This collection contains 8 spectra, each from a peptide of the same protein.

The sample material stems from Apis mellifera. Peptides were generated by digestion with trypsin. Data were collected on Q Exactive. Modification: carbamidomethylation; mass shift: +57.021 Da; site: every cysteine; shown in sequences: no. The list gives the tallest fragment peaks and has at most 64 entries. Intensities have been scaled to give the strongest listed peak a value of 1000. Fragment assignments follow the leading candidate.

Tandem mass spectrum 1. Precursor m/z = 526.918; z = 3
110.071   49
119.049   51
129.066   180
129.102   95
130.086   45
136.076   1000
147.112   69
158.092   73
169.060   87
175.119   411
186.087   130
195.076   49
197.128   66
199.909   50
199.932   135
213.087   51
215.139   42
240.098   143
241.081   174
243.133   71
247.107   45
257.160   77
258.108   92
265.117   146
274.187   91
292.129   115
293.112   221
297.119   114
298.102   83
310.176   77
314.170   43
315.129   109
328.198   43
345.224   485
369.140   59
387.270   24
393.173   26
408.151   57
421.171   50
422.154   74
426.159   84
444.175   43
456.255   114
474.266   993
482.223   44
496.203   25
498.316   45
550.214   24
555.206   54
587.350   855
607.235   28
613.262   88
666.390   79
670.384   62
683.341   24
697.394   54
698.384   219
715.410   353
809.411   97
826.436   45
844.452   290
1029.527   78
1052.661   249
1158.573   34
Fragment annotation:
| m/z | ion |
|---|---|
| 175.119 | y1 |
| 274.187 | y2 |
| 345.224 | y3 |
| 474.266 | y4 |
| 587.350 | y5 |
| 715.410 | y6 |
| 844.452 | y7 |
| 1029.527 | y9 |
| 1158.573 | y10 |
| 129.066 | b2 |
| 292.129 | b3 |
| 421.171 | b4 |
| 550.214 | b5 |
| 607.235 | b6 |
| 158.092 | y1-NH3 |
| 257.160 | y2-NH3 |
| 328.198 | y3-NH3 |
| 456.255 | y4-H2O |
| 697.394 | y6-H2O |
| 698.384 | y6-NH3 |
| 826.436 | y7-H2O |
| 393.173 | a4 |
| 186.087 | internal GQ |
| 215.139 | internal LE-CO |
| 240.098 | internal QE-H2O |
| 243.133 | internal LE |
| 258.108 | internal QE |
| 265.117 | internal YE-CO |
| 293.112 | internal YE |
| 297.119 | internal EGQ-H2O |
| 314.170 | internal LEA |
| 315.129 | internal EGQ |
| 422.154 | internal YEE |
| 444.175 | internal EEGQ |
| 136.076 | immonium Y |
Peptide call: GAYEEGQEQLEAVR, 99%

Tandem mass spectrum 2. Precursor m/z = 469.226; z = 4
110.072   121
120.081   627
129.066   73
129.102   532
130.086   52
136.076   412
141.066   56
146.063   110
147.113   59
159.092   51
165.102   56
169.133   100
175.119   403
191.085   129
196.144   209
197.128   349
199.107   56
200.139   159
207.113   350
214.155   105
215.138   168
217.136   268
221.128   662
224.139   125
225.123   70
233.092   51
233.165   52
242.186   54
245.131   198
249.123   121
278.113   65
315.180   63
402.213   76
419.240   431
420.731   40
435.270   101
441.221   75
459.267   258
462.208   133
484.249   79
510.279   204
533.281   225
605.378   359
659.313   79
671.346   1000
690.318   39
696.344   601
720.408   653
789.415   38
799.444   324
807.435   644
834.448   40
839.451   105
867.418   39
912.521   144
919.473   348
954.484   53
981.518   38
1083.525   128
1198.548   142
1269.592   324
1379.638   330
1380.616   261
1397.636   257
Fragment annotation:
| m/z | ion |
|---|---|
| 175.119 | y1 |
| 441.221 | y3 |
| 839.451 | y6 |
| 954.484 | y7 |
| 1083.525 | y8 |
| 1198.548 | y9 |
| 1269.592 | y10 |
| 1397.636 | y11 |
| 1379.638 | y11-H2O |
| 1380.616 | y11-NH3 |
| 690.318 | y11-H2O 2+ |
| 225.123 | b2-H2O |
| 659.313 | b6-NH3 |
| 215.138 | a2 |
| 110.072 | immonium H |
| 120.081 | immonium F |
Peptide call: ELSFQADEDRKNHER, 99%

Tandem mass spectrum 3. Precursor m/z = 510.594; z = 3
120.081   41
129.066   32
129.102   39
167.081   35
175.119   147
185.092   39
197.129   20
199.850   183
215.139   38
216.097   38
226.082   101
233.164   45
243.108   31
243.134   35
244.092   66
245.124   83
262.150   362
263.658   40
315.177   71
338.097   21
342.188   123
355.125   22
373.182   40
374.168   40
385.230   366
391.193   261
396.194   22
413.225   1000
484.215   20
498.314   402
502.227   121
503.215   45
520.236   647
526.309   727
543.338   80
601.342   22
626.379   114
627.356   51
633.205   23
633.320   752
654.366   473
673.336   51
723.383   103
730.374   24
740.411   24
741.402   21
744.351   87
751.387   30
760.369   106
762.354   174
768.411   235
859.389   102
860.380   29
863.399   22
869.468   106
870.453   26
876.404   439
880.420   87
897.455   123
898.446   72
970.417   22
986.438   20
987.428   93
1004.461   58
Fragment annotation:
| m/z | ion |
|---|---|
| 175.119 | y1 |
| 262.150 | y2 |
| 391.193 | y3 |
| 520.236 | y4 |
| 633.320 | y5 |
| 762.354 | y6 |
| 876.404 | y7 |
| 1004.461 | y8 |
| 342.188 | b3 |
| 413.225 | b4 |
| 526.309 | b5 |
| 263.658 | b5 2+ |
| 654.366 | b6 |
| 768.411 | b7 |
| 897.455 | b8 |
| 245.124 | y2-NH3 |
| 373.182 | y3-H2O |
| 374.168 | y3-NH3 |
| 502.227 | y4-H2O |
| 744.351 | y6-H2O |
| 987.428 | y8-NH3 |
| 396.194 | b4-NH3 |
| 751.387 | b7-NH3 |
| 880.420 | b8-NH3 |
| 385.230 | a4 |
| 498.314 | a5 |
| 740.411 | a7 |
| 215.139 | internal EL-CO |
| 216.097 | internal NE-CO |
| 226.082 | internal NE-H2O |
| 243.108 | internal QN |
| 243.134 | internal EL |
| 244.092 | internal NE |
Peptide call: RANALQNELEESR, 99%

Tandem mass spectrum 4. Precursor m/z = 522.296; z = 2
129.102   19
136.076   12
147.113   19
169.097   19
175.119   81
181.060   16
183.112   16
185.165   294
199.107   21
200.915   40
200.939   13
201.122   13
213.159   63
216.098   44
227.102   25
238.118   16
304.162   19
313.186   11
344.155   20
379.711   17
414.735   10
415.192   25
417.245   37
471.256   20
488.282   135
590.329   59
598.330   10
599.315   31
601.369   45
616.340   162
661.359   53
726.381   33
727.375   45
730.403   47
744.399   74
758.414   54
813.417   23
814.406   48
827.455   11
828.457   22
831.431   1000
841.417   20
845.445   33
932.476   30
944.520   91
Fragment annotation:
| m/z | ion |
|---|---|
| 175.119 | y1 |
| 304.162 | y2 |
| 417.245 | y3 |
| 488.282 | y4 |
| 616.340 | y5 |
| 744.399 | y6 |
| 831.431 | y7 |
| 944.520 | y8 |
| 213.159 | b2 |
| 471.256 | y4-NH3 |
| 598.330 | y5-H2O |
| 599.315 | y5-NH3 |
| 726.381 | y6-H2O |
| 727.375 | y6-NH3 |
| 813.417 | y7-H2O |
| 814.406 | y7-NH3 |
| 185.165 | a2 |
| 183.112 | internal IS-H2O |
| 201.122 | internal IS |
| 216.098 | internal SQ |
| 313.186 | internal QAL |
| 344.155 | internal SQQ |
| 415.192 | internal SQQA |
Peptide call: VISQQALER, 99%

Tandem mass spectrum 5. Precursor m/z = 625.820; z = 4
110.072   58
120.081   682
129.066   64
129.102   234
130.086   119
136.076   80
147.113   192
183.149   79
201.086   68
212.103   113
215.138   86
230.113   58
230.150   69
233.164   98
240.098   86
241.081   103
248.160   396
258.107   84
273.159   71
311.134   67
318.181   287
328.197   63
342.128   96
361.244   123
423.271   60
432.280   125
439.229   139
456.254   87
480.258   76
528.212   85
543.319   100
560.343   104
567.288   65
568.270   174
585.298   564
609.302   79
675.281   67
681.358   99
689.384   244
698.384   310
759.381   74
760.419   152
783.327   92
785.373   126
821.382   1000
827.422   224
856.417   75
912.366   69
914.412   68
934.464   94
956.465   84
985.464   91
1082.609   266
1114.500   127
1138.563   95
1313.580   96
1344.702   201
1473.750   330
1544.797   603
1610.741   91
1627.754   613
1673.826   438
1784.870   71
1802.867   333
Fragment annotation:
| m/z | ion |
|---|---|
| 147.113 | y1 |
| 248.160 | y2 |
| 361.244 | y3 |
| 432.280 | y4 |
| 560.343 | y5 |
| 689.384 | y6 |
| 760.419 | y7 |
| 1344.702 | y12 |
| 1473.750 | y13 |
| 1544.797 | y14 |
| 1673.826 | y15 |
| 1802.867 | y16 |
| 328.197 | b3 |
| 456.254 | b4 |
| 585.298 | b5 |
| 698.384 | b6 |
| 827.422 | b7 |
| 956.465 | b8 |
| 1627.754 | b14 |
| 129.102 | y1-H2O |
| 130.086 | y1-NH3 |
| 230.150 | y2-H2O |
| 543.319 | y5-NH3 |
| 1784.870 | y16-H2O |
| 439.229 | b4-NH3 |
| 567.288 | b5-H2O |
| 568.270 | b5-NH3 |
| 681.358 | b6-NH3 |
| 1610.741 | b14-NH3 |
| 201.086 | internal EA |
| 215.138 | internal IT |
| 230.113 | internal QE-CO |
| 240.098 | internal QE-H2O |
| 258.107 | internal QE |
Peptide call: KAQQELEEAEERADLAEQAITK, 99%
Another precursor seems to contribute: LGFIPDEWFK, charge 2, m/z 626.32; its peaks: b3 318.181, y3 480.258, y4 609.302, y6 821.382, y7 934.464

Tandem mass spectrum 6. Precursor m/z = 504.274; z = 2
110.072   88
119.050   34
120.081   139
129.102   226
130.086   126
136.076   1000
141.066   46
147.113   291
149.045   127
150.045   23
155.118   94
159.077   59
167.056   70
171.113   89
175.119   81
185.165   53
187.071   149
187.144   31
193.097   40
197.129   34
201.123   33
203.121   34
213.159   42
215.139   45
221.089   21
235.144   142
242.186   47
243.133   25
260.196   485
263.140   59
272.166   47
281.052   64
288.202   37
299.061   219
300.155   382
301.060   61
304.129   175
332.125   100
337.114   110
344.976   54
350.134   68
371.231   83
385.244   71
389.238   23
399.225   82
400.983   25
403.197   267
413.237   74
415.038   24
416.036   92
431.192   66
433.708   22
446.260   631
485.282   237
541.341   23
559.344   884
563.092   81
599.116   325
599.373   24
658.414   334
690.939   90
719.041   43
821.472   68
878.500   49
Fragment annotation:
| m/z | ion |
|---|---|
| 147.113 | y1 |
| 260.196 | y2 |
| 389.238 | y3 |
| 446.260 | y4 |
| 559.344 | y5 |
| 658.414 | y6 |
| 821.472 | y7 |
| 878.500 | y8 |
| 187.071 | b2 |
| 350.134 | b3 |
| 129.102 | y1-H2O |
| 130.086 | y1-NH3 |
| 242.186 | y2-H2O |
| 371.231 | y3-H2O |
| 332.125 | b3-H2O |
| 431.192 | b4-H2O |
| 159.077 | a2 |
| 171.113 | internal LG |
| 185.165 | internal VL-CO |
| 213.159 | internal VL |
| 215.139 | internal EI-CO |
| 235.144 | internal YV-CO |
| 243.133 | internal EI |
| 263.140 | internal YV |
| 300.155 | internal LGE |
| 399.225 | internal VLGE |
| 413.237 | internal LGEI |
| 136.076 | immonium Y |
Peptide call: EGYVLGEIK, 99%

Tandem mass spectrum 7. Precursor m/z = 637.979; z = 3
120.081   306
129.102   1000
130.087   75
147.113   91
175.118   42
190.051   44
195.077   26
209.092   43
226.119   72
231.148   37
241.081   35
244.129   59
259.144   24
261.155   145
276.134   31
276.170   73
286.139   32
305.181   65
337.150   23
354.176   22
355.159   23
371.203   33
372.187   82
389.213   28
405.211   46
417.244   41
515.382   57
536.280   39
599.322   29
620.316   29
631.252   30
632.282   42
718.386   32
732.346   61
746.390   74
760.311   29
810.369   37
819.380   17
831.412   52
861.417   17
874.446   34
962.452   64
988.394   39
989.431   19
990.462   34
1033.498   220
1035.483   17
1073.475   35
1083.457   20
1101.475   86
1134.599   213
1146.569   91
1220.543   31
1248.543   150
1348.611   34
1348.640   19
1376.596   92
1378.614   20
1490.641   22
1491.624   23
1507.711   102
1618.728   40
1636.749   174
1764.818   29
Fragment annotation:
| m/z | ion |
|---|---|
| 147.113 | y1 |
| 261.155 | y2 |
| 389.213 | y3 |
| 536.280 | y4 |
| 1134.599 | y9 |
| 1507.711 | y12 |
| 1636.749 | y13 |
| 276.170 | b2 |
| 405.211 | b3 |
| 1035.483 | b8 |
| 632.282 | b10 2+ |
| 129.102 | y1-H2O |
| 130.087 | y1-NH3 |
| 244.129 | y2-NH3 |
| 371.203 | y3-H2O |
| 372.187 | y3-NH3 |
| 1618.728 | y13-H2O |
| 810.369 | y13-NH3 2+ |
| 259.144 | b2-NH3 |
| 760.311 | b6-H2O |
| 120.081 | immonium F |
Peptide call: FKEEEDTRNNLFQNK, 99%
Another precursor seems to contribute: KLAMVEADLER, charge 2, m/z 637.84; its peaks: y1 175.118, y3 417.244, y6 732.346, y8 962.452, y9 1033.498

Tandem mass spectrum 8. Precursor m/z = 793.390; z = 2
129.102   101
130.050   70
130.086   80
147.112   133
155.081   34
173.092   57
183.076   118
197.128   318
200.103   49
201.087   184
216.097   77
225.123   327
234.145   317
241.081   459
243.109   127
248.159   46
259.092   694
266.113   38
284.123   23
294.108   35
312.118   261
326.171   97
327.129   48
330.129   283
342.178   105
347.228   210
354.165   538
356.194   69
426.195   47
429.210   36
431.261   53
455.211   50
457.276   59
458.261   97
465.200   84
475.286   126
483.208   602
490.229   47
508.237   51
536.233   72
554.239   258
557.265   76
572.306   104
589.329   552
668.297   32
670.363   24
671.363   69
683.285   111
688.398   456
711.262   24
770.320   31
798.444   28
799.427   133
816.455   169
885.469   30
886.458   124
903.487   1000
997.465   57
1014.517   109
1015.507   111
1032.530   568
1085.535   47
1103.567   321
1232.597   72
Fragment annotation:
| m/z | ion |
|---|---|
| 147.112 | y1 |
| 234.145 | y2 |
| 347.228 | y3 |
| 475.286 | y4 |
| 589.329 | y5 |
| 688.398 | y6 |
| 816.455 | y7 |
| 903.487 | y8 |
| 1032.530 | y9 |
| 1103.567 | y10 |
| 225.123 | b2 |
| 354.165 | b3 |
| 483.208 | b4 |
| 554.239 | b5 |
| 683.285 | b6 |
| 770.320 | b7 |
| 129.102 | y1-H2O |
| 130.086 | y1-NH3 |
| 457.276 | y4-H2O |
| 458.261 | y4-NH3 |
| 572.306 | y5-NH3 |
| 798.444 | y7-H2O |
| 799.427 | y7-NH3 |
| 885.469 | y8-H2O |
| 886.458 | y8-NH3 |
| 1014.517 | y9-H2O |
| 1015.507 | y9-NH3 |
| 465.200 | b4-H2O |
| 536.233 | b5-H2O |
| 197.128 | a2 |
| 326.171 | a3 |
| 455.211 | a4 |
| 173.092 | internal EA-CO |
| 183.076 | internal EA-H2O |
| 201.087 | internal EA |
| 216.097 | internal SQ |
| 241.081 | internal EE-H2O |
| 243.109 | internal NQ |
| 259.092 | internal EE |
| 312.118 | internal EEA-H2O |
| 330.129 | internal EEA |
| 342.178 | internal QVN |
| 356.194 | internal NQL |
| 429.210 | internal SQVN |
Peptide call: (pyro)-QLEEAESQVNQLSK, 99%

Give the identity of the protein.
Myosin heavy chain, muscle isoform X13 (LOC409843, A0A7M7IMM0).